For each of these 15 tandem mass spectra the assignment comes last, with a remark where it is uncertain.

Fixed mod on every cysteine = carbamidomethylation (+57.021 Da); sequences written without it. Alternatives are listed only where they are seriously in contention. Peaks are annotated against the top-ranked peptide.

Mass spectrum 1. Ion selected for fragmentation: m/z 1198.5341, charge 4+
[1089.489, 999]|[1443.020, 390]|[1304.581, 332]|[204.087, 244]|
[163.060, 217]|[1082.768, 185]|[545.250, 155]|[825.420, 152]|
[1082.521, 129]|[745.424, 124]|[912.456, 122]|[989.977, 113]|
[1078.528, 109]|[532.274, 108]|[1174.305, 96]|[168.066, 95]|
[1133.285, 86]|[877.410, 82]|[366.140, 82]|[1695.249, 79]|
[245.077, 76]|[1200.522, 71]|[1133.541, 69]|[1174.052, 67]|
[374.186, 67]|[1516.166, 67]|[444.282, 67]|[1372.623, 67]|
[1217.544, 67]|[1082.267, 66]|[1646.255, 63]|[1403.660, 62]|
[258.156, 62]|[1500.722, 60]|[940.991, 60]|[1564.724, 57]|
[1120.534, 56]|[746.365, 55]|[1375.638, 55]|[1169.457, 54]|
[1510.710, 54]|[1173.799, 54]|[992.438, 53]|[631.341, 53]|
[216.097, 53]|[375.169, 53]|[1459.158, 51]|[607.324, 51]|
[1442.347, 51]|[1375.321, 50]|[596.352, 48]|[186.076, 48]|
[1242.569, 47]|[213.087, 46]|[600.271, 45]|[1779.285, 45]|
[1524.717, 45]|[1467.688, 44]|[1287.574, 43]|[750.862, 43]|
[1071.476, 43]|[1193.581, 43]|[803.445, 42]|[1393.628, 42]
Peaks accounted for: nothing assigned
Top candidate: no reliable match
Observed mass: 4790.107 Da

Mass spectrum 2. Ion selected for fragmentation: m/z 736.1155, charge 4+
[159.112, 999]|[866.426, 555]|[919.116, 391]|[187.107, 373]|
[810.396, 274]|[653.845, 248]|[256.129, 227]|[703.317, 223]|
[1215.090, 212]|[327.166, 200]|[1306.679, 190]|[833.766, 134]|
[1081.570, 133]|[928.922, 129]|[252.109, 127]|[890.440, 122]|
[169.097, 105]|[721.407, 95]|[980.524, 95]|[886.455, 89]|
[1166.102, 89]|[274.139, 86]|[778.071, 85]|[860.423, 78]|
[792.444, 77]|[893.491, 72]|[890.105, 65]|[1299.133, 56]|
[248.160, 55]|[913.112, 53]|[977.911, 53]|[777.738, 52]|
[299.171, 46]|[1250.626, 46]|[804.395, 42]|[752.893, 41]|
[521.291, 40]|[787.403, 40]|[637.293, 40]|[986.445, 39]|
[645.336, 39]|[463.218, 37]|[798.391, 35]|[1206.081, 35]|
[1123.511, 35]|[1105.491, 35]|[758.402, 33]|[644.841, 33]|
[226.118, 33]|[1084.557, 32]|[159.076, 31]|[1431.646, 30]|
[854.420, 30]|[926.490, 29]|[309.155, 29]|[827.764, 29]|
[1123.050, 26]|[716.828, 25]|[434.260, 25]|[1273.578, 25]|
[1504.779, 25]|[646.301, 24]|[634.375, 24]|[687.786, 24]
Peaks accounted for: {"y2 +TK": 248.16, "y4 +SV": 434.26, "y5 +S": 521.29, "y6 +L": 634.38, "y7 +S": 721.41, "y8 +A": 792.44, "y9 +T": 893.49, "y10 +S": 980.52, "y11 +T": 1081.57, "y13 +PQ": 1306.68, "y13^2": 653.85, "y15 +PT": 1504.78, "y15^2": 752.89, "y21^2": 1123.05, "y23^2 +PS": 1215.09, "y23^3": 810.40, "y25^2 +PA": 1299.13, "y25^3": 866.43, "y26^3 +A": 890.11, "y27^3 +S": 919.12, "b2 +SV": 187.11, "b3 +S": 274.14, "b9": 798.39, "y13-H2O^2": 644.84, "y13-NH3^2": 645.34, "y16-H3PO4^2": 787.40, "y23-H3PO4^2": 1166.10, "y23-H2O^2": 1206.08, "b2-H2O": 169.10, "b3-H2O": 256.13, "b4-H2O": 327.17, "a2": 159.11, "int(SA)": 159.08, "int(PQ)": 226.12, "y26^3 13C": 890.44}
Top candidate: SVSAPAPSTSKEKS(ph)PTPQTSTASLSSVTK (highly likely); or SVSAPAPSTS(ph)KEKSPTPQTSTASLSSVTK (less likely)
The fragments leave the site open.
Cleavages seen: 17 of 28
Observed mass: 2940.433 Da
Order taken from the database: S1-V2, P5-A6, P7-S8, S10-S14, P15-T16, P17-Q18, S26-V27, T28-K29

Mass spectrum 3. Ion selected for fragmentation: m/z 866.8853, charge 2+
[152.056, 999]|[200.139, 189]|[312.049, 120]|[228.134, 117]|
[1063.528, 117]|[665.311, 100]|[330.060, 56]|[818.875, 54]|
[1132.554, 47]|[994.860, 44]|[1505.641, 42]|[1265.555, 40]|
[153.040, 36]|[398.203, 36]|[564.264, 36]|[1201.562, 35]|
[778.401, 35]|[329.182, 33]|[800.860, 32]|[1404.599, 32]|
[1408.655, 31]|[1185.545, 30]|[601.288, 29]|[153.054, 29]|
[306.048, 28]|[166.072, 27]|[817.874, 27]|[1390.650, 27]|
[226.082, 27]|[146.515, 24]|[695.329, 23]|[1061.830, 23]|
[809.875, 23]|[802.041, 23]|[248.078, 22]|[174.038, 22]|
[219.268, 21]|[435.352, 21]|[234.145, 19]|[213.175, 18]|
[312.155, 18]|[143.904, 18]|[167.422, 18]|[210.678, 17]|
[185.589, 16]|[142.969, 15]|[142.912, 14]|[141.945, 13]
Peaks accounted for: {"y2 +SK": 234.15, "y5 +NES": 564.26, "y6 +T": 665.31, "y7 +I": 778.40, "y10 +PST": 1063.53, "y13 +SSS(ph)": 1404.60, "y14 +T": 1505.64, "y15^2 +I": 809.88, "b2 +NI": 228.13, "b3 +T": 329.18, "y11-H3PO4": 1132.55, "y15-H2O^2": 800.86, "b3-NH3": 312.16, "b4-H2O": 398.20, "b12-H2O": 1265.56, "a2": 200.14}
Top candidate: NITSSS(ph)PSTITNESSK (highly likely); or NITS(ph)SSPSTITNESSK (less likely)
The fragments leave the site open.
Cleavages seen: 8 of 15
Observed mass: 1731.756 Da
Order taken from the database: S4-S6, P7-T9, N12-S14, S15-K16

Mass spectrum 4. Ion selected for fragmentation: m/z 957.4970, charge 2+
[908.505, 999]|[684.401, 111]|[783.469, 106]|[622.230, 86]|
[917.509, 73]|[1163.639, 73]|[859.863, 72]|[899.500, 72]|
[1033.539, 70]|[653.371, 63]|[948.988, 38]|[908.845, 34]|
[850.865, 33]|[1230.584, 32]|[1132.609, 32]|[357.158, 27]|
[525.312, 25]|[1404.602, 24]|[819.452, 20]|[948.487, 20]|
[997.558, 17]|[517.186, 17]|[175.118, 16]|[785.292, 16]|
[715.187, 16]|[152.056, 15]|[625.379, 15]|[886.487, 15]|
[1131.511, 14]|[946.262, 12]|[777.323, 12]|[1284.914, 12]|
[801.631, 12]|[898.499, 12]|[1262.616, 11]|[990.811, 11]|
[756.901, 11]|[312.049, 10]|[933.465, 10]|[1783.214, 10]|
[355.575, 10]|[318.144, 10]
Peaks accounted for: nothing assigned
Top candidate: unassigned
Observed mass: 1912.979 Da

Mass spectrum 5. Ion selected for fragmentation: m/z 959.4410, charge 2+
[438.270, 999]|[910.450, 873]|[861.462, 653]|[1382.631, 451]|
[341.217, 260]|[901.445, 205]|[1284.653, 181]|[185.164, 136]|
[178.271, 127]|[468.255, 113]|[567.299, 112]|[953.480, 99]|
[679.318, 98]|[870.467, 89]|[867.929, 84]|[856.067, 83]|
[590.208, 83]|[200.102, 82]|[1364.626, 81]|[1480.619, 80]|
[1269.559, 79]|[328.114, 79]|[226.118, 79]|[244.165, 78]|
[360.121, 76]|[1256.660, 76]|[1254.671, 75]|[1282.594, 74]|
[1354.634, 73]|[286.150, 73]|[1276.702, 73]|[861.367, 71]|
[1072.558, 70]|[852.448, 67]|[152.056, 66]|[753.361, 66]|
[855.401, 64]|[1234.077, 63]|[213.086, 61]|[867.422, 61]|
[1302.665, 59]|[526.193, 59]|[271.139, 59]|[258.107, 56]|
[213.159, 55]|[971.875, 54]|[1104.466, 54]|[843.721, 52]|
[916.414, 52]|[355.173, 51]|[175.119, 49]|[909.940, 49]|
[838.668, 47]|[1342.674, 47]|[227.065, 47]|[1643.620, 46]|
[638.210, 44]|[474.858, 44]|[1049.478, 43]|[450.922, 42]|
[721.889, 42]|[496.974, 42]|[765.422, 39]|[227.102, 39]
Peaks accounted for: {"y2 +PK": 244.17, "y3 +P": 341.22, "y4 +P": 438.27, "y10": 1072.56, "b2 +RE": 286.15, "b5 +S(ph)II": 679.32, "b12": 1480.62, "y12-H3PO4": 1254.67, "b3-H3PO4": 355.17, "b4-H3PO4": 468.26, "b11-H3PO4": 1269.56, "b12-H3PO4": 1382.63, "precursor-H3PO4^2": 910.45}
Top candidate: RES(ph)IIS(ph)TGSEFLPPPK (more likely than not); or RES(ph)IISTGS(ph)EFLPPPK (less likely)
The fragments leave the site open.
Observed mass: 1916.867 Da

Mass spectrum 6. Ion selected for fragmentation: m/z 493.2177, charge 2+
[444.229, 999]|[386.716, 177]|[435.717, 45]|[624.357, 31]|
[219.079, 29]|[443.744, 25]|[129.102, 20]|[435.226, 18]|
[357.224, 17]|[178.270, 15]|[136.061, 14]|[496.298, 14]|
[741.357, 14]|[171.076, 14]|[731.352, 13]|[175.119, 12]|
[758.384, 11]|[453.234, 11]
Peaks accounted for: {"y1 +R": 175.12, "y6^2": 435.72, "y3-H3PO4": 357.22, "y6-H3PO4^2": 386.72, "a2": 219.08, "precursor-H3PO4^2": 444.23}
Top candidate: DMQRLS(ph)R (almost certain)
Cleavages seen: 2 of 6
Observed mass: 984.421 Da
Order taken from the database: M2-S6

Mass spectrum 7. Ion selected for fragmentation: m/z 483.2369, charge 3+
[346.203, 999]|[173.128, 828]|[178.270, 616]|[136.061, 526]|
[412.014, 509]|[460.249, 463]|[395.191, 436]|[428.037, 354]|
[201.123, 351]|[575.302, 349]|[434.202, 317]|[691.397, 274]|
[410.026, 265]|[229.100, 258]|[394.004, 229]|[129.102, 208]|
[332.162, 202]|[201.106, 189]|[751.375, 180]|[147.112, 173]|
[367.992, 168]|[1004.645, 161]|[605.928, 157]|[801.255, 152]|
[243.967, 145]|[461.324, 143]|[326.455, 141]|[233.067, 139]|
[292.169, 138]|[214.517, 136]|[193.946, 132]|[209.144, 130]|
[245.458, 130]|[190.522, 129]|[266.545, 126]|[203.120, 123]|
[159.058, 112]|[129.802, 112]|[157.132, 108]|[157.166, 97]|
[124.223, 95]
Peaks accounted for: nothing assigned
Top candidate: not identified
Observed mass: 1446.689 Da

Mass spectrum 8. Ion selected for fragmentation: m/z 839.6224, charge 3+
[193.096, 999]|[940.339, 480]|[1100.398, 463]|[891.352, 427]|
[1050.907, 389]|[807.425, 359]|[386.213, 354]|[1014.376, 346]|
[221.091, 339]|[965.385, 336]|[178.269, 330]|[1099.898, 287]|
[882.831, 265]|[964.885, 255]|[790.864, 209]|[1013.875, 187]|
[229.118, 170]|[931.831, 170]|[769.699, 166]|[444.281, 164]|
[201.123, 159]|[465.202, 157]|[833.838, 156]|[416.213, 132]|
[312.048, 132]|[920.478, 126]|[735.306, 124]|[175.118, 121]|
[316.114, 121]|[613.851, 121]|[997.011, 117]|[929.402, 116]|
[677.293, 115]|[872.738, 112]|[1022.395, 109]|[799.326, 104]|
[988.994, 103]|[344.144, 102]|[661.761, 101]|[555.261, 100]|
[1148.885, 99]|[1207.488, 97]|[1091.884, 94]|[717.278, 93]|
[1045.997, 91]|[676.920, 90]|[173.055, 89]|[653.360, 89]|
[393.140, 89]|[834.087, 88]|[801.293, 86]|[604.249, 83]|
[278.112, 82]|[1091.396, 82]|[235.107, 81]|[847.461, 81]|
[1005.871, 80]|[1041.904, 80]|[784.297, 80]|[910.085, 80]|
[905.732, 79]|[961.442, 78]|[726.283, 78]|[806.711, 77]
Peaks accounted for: {"y1 +R": 175.12, "y3 +PN": 386.21, "y7": 929.40, "y7^2": 465.20, "y9 +YD": 1207.49, "y9^2": 604.25, "y10^2 +D": 661.76, "y11^2 +E": 726.28, "y18^2": 1148.89, "b2 +GY": 221.09, "b3 +G": 278.11, "b4 +D": 393.14, "y7-H3PO4^2": 416.21, "y9-H3PO4^2": 555.26, "y11-H3PO4^2": 677.29, "y11-H2O^2": 717.28, "y13-H3PO4^2": 799.33, "y14-H3PO4^2": 882.83, "y15-H3PO4^2": 940.34, "y16-H3PO4^2": 1013.88, "y18-H3PO4^2": 1099.90, "a2": 193.10, "int(GD)": 173.06, "y16-H3PO4^2 13C": 1014.38, "y18-H3PO4^2 13C": 1100.40}
Top candidate: GYGDFDS(ph)EDEDYDYGRS(ph)PNR (almost certain)
Cleavages seen: 9 of 19
Observed mass: 2515.845 Da
Order taken from the database: G1-Y2, F5-D9, Y12-D13, Y14-S17, P18-N19

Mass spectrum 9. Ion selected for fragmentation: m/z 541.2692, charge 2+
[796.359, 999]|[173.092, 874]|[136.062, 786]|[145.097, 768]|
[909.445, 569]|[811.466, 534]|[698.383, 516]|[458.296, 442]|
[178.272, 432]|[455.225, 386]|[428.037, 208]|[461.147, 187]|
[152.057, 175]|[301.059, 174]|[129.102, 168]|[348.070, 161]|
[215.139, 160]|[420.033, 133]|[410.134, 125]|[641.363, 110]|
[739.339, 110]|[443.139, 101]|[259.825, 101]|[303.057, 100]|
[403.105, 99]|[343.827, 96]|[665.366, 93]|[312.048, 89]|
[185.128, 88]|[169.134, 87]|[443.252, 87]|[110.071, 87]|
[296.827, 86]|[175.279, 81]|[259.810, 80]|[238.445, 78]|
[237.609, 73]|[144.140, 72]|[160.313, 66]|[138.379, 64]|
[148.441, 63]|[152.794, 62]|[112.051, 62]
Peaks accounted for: nothing assigned
Top candidate: unknown
Observed mass: 1080.524 Da

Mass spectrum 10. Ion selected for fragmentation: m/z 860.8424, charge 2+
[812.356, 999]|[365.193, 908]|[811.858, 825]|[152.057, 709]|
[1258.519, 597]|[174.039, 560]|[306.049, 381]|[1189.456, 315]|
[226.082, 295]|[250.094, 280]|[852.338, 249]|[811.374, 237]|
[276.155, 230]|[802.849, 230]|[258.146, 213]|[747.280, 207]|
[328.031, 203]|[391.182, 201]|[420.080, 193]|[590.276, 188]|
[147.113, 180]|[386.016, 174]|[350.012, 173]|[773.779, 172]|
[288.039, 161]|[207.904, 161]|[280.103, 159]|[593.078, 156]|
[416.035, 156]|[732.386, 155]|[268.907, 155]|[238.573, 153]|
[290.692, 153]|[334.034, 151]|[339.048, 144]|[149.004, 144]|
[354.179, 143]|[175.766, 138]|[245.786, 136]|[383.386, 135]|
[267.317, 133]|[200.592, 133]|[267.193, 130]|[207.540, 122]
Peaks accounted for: nothing assigned
Top candidate: no reliable match
Observed mass: 1719.670 Da

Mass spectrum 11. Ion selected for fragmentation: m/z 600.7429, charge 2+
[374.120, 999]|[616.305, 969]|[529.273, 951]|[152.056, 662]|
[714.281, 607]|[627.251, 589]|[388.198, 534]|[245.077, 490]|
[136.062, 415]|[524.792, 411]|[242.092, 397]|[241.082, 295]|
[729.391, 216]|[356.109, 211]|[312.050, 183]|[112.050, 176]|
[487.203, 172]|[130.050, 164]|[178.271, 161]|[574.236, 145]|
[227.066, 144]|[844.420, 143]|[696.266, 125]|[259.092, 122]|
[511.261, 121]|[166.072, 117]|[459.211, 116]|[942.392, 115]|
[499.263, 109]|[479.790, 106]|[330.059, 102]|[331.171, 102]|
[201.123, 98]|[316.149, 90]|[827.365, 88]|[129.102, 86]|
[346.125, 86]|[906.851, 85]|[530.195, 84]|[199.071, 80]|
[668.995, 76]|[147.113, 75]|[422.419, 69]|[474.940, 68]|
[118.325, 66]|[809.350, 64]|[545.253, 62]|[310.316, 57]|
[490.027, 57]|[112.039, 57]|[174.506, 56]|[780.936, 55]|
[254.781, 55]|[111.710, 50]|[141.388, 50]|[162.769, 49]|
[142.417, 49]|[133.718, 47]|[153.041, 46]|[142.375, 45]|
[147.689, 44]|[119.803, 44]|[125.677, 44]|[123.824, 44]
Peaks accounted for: {"y4": 530.20, "y5 +P": 627.25, "y6 +S": 714.28, "y7 +L": 827.37, "y8 +D": 942.39, "b1 +(ac)-S": 130.05, "b2 +E": 259.09, "b3 +D": 374.12, "b4 +L": 487.20, "b5 +S": 574.24, "y3-H3PO4": 331.17, "y5-H3PO4": 529.27, "y6-H3PO4": 616.31, "y6-H2O": 696.27, "y7-H3PO4": 729.39, "y7-H2O": 809.35, "y8-H3PO4": 844.42, "b2-H2O": 241.08, "b3-H2O": 356.11, "a3": 346.13, "a4": 459.21, "int(LS)": 201.12, "int(ED-H2O)": 227.07, "int(ED)": 245.08, "int(DLS)": 316.15}
Top candidate: (ac)-SEDLSPTSS(ph)R (more likely than not); or (ac)-SEDLSPTS(ph)SR (less likely)
The fragments leave the site open.
Observed mass: 1199.471 Da

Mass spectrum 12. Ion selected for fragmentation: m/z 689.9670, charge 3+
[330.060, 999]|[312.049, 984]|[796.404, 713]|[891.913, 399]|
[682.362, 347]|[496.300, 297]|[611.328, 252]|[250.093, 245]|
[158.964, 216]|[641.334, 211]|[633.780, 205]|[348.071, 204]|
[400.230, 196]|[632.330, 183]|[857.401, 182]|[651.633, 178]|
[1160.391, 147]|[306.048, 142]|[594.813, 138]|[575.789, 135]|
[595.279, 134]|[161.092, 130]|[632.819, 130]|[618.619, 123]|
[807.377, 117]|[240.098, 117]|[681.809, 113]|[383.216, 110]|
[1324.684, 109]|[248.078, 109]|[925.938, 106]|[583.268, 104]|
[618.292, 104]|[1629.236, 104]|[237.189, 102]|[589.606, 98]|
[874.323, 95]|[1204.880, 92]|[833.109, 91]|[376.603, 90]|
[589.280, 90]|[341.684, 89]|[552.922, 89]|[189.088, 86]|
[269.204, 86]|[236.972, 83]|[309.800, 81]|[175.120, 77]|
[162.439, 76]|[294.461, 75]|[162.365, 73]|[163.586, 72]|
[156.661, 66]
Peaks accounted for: nothing assigned
Top candidate: no peptide assigned
Observed mass: 2066.879 Da

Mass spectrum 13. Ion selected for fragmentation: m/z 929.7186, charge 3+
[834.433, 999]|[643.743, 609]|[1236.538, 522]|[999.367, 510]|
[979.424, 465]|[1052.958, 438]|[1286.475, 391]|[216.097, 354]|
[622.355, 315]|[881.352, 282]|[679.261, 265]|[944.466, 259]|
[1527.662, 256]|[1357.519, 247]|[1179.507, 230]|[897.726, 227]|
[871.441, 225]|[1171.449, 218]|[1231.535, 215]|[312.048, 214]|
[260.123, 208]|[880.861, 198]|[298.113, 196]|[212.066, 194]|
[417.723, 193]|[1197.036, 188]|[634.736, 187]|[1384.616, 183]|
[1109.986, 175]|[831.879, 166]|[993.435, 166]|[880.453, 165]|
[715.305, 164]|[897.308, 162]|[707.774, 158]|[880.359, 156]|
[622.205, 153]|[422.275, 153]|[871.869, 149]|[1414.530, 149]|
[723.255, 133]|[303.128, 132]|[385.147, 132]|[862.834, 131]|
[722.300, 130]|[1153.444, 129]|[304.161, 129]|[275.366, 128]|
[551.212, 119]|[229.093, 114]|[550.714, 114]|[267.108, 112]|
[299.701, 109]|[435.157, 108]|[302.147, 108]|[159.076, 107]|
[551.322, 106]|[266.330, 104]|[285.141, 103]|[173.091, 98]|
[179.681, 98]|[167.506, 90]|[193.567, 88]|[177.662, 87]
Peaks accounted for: {"y3 +FKK": 422.28, "y4 +E": 551.32, "y5 +A": 622.36, "y7 +PD": 834.43, "y7^2": 417.72, "y10 +DDD": 1179.51, "y11 +G": 1236.54, "y14 +GSF": 1527.66, "y16^2 +SQ": 871.87, "y18^2 +SQ": 979.42, "y19^2 +F": 1052.96, "b2 +NN": 229.09, "b2-NH3": 212.07, "b3-H3PO4": 298.11, "b4-H3PO4": 385.15, "int(SQS)": 303.13, "int(FGDD)": 435.16}
Top candidate: NNS(ph)SSLFSQSQGSFGDDDPDAEFKK (about even); or NNSS(ph)SLFSQSQGSFGDDDPDAEFKK (less likely); or NNSSS(ph)LFSQSQGSFGDDDPDAEFKK (less likely)
The fragments leave the site open.
Observed mass: 2786.134 Da

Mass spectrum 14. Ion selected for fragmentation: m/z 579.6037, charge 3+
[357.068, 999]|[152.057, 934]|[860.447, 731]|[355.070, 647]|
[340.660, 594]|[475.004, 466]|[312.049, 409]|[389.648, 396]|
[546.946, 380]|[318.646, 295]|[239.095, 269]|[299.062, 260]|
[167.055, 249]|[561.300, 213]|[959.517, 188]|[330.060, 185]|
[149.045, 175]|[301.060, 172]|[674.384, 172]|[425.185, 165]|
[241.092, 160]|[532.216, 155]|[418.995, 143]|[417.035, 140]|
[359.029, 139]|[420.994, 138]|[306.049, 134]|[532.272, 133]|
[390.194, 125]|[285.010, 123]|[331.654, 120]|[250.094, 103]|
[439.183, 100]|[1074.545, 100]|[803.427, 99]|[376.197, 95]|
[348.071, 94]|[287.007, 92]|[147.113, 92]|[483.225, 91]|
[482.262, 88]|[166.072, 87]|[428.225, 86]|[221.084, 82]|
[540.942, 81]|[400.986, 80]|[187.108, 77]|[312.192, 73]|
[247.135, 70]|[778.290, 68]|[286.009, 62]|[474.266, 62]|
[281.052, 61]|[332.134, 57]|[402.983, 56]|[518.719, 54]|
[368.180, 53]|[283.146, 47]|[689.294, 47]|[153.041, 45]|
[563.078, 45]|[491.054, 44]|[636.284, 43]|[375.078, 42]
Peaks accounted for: {"y1 +K": 147.11, "y4 +NNV": 474.27, "y5 +S": 561.30, "y6 +I": 674.38, "y7 +E": 803.43, "y8 +G": 860.45, "y9 +V": 959.52, "y10 +D": 1074.55, "b5^2": 332.13, "b6 +D": 778.29, "b6^2": 389.65, "b7^2 +V": 439.18, "b9^2 +GE": 532.22, "b12^2 +ISN": 689.29, "b4-H3PO4": 428.23, "b5-H3PO4^2": 283.15, "b6-H3PO4^2": 340.66, "b7-H3PO4^2": 390.19, "b9-H3PO4^2": 483.23, "precursor-H3PO4^3": 546.95}
Top candidate: RS(ph)TTHDVGEISNNVK (about even); or RST(ph)THDVGEISNNVK (less likely); or RSTT(ph)HDVGEISNNVK (less likely)
The fragments leave the site open.
Observed mass: 1735.789 Da

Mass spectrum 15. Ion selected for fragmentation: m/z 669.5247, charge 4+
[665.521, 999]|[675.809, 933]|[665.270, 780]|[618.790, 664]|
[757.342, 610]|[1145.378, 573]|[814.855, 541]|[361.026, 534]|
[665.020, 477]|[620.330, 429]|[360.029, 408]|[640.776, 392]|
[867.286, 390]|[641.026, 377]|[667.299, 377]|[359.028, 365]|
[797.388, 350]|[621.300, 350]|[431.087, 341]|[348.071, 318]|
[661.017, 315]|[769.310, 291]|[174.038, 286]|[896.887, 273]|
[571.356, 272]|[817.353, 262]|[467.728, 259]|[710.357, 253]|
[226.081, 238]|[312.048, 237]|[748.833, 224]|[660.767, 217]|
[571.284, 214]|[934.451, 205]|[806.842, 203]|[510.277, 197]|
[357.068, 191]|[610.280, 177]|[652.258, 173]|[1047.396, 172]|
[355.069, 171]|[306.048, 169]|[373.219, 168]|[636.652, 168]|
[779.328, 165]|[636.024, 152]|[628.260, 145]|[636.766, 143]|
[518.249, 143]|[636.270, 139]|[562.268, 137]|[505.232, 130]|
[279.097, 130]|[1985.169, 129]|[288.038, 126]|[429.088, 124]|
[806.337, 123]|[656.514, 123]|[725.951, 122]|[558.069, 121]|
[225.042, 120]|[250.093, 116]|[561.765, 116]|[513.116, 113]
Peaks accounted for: {"y3 +TPR": 373.22, "y4 +H": 510.28, "y6 +AE": 710.36, "y7 +S": 797.39, "y8 +H": 934.45, "y8^2": 467.73, "y9^2 +T": 518.25, "y10^2 +S": 561.77, "y11^2 +N": 618.79, "y12^2 +N": 675.81, "y13^2 +Y": 757.34, "y13^3": 505.23, "y14^2 +D": 814.86, "y16^3 +DY": 636.27, "y11-NH3^2": 610.28, "y12-NH3^2": 667.30, "y13-NH3^2": 748.83, "y14-NH3^2": 806.34, "b2-NH3": 226.08, "b8-NH3": 867.29, "b10-NH3": 1145.38, "precursor-H2O^4": 665.02, "int(DY)": 279.10, "y10^2 13C": 562.27, "precursor-H2O^4 13C": 665.27, "precursor-H2O^4 13C2": 665.52, "y14-NH3^2 13C": 806.84}
Top candidate: QNSS(ph)KGSDYDYNNSTHSAEHTPR (about even); or QNSSKGS(ph)DYDYNNSTHSAEHTPR (less likely); or QNS(ph)SKGSDYDYNNSTHSAEHTPR (less likely)
The fragments leave the site open.
Observed mass: 2674.070 Da

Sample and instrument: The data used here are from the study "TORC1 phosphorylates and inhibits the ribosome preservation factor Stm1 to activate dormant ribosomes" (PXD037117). Organisms in this study: Saccharomyces cerevisiae and Homo sapiens. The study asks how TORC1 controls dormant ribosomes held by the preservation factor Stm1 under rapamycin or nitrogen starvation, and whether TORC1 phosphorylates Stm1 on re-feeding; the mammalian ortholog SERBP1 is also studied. Measured on Orbitrap Fusion Lumos.